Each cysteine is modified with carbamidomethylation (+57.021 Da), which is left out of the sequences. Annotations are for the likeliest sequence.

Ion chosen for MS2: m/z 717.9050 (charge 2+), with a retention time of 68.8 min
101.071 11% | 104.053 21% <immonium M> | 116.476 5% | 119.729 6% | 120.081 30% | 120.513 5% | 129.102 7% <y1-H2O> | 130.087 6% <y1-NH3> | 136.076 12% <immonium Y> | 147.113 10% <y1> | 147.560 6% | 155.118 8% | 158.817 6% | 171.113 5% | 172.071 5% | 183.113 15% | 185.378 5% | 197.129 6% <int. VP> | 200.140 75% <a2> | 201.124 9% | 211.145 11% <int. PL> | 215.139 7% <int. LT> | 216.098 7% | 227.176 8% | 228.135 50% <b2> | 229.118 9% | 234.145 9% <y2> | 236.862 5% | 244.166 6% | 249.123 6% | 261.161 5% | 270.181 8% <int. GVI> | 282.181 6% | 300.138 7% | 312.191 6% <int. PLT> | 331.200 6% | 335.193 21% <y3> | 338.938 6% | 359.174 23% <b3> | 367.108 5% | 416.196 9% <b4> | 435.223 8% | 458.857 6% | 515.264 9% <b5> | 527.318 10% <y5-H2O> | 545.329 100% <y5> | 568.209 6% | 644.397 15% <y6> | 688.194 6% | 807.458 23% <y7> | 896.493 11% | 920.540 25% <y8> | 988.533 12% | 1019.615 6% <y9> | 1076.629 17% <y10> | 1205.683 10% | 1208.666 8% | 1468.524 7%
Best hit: NLMGVIYVPLTSK (0.99)
Mods: none
Precursor error: +0.2 ppm
Explained intensity: 64%
Bonds covered: 10 of 12
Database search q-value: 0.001
Measured neutral mass: 1433.795 Da

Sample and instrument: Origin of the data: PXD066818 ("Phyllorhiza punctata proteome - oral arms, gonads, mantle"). Conditions of this sample: organism: Phyllorhiza punctata; material: mantle; setting: aquarium-maintained adults. Cleavage enzyme: trypsin. MS used: Q Exactive HF.